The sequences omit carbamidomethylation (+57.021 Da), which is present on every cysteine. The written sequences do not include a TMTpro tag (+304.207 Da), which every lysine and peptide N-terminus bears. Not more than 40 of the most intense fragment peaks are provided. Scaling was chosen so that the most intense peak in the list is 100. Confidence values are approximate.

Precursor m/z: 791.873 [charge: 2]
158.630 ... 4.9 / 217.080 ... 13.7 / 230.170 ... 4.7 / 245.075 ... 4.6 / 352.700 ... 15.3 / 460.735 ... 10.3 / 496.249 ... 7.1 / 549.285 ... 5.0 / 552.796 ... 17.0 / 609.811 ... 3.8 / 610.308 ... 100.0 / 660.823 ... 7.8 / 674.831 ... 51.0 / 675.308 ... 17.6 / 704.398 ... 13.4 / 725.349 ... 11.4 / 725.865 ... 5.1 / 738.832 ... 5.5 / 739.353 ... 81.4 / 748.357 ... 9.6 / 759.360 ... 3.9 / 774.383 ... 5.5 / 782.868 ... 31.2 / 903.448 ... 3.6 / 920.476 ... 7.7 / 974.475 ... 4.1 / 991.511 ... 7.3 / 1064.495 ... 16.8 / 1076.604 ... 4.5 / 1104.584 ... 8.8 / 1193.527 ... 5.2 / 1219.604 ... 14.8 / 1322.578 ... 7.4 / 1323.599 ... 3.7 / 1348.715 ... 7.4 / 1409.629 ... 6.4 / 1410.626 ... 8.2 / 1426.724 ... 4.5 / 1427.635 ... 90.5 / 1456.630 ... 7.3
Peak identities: 217.08: y2-H2O, 245.08: internal-DE, 460.74: b6^2+, 496.25: b7^2+, 552.80: b8^2+, 610.31: b9^2+, 674.83: b10^2+, 704.40: b4, 739.35: b11^2+, 782.87: parent-H2O^2+, 903.45: b6-NH3, 920.48: b6, 974.48: b7-NH3, 991.51: b7, 1104.58: b8, 1219.60: b9
Interpretation: ARGDSEALDEES - confident
Modifications: only the fixed ones
Molecular formula: C57[13C]7H104N16[15N]2O28
Calculated mass: 1581.7443 Da
Intensity explained: 59%
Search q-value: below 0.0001
Neutral mass: 1581.731 Da
Stretches of unproven order: A1-D4, S5-E6

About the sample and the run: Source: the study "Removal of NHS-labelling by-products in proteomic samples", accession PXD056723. Organisms in this study: Homo sapiens and Bos taurus. Sample details: strain: Expi293; material: cell line tryptic peptides; treatment: Tris quench. Protease used: trypsin. The measurements used Orbitrap Ascend as the mass spectrometer and HCD for fragmentation.